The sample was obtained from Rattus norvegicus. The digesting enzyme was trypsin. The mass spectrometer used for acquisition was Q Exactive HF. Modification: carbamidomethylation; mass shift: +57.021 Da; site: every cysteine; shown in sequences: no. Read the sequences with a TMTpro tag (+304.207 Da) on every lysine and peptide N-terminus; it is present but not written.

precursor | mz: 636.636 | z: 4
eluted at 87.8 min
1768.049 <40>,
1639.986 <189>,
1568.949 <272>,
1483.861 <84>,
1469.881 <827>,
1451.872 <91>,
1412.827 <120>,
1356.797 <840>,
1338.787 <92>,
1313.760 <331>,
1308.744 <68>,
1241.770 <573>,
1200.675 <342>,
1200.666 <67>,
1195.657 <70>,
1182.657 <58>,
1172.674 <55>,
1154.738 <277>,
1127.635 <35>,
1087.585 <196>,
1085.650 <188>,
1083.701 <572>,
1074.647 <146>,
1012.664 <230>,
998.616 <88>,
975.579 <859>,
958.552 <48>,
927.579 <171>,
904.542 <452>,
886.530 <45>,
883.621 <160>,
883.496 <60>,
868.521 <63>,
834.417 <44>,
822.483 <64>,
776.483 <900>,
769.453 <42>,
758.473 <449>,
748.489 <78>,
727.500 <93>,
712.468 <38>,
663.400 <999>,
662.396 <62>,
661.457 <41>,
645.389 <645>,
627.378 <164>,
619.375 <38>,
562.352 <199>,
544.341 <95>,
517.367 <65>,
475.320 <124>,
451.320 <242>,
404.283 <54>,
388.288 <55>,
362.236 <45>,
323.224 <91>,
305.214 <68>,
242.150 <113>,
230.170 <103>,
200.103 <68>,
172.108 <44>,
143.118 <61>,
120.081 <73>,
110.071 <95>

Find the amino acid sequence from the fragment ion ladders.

Precursor: m/z 636.636; charge: 4+; neutral mass: 2542.515 Da.

y ions read from the C-terminal end; the starting point is water plus a proton (19.018):
y1 451.320: +432.302 = K(+304.21)
y2 883.621: +432.301 = K(+304.21)
y3 1012.664: +129.043 = E
y4 1083.701: +71.037 = A
y5 1154.738: +71.037 = A
y6 1241.770: +87.032 = S
y7 1356.797: +115.027 = D
y8 1469.881: +113.084 = L/I
y9 1568.949: +99.068 = V
y10 1639.986: +71.037 = A
y11 1768.049: +128.063 = Q
What remains between the final y ion and the whole peptide (MH+)? 775.47 = a stretch of undetermined residues

b series, read from the N-terminus, starting from a proton (1.007):
b1 362.236: +361.229 = G with the terminal +304.21
b2 475.320: +113.084 = L/I
b3 562.352: +87.032 = S
b4 663.400: +101.048 = T
b5 776.483: +113.083 = L/I
b6 904.542: +128.059 = Q
b7 975.579: +71.037 = A
b8 1074.647: +99.068 = V

The peptide in the match is GLSTLQAVLDSAAEKK, at 2542.515 Da by calculation. These steps cannot tell L from I.

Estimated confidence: very strong
Fragment annotation:
| m/z | ion |
|---|---|
| 172.11 | internal QA-28 |
| 200.10 | internal QA |
| 242.15 | internal LQ |
| 305.21 | whole tag |
| 362.24 | b1 |
| 451.32 | y1 |
| 475.32 | b2 |
| 544.34 | b3-18 |
| 562.35 | b3 |
| 645.39 | b4-18 |
| 663.40 | b4 |
| 748.49 | a5 |
| 758.47 | b5-18 |
| 776.48 | b5 |
| 883.62 | y2 |
| 886.53 | b6-18 |
| 904.54 | b6 |
| 958.55 | b7-17 |
| 975.58 | b7 |
| 1012.66 | y3 |
| 1074.65 | b8 |
| 1083.70 | y4 |
| 1154.74 | y5 |
| 1241.77 | y6 |
| 1338.79 | y7-18 |
| 1356.80 | y7 |
| 1451.87 | y8-18 |
| 1469.88 | y8 |
| 1568.95 | y9 |
| 1639.99 | y10 |
| 1768.05 | y11 |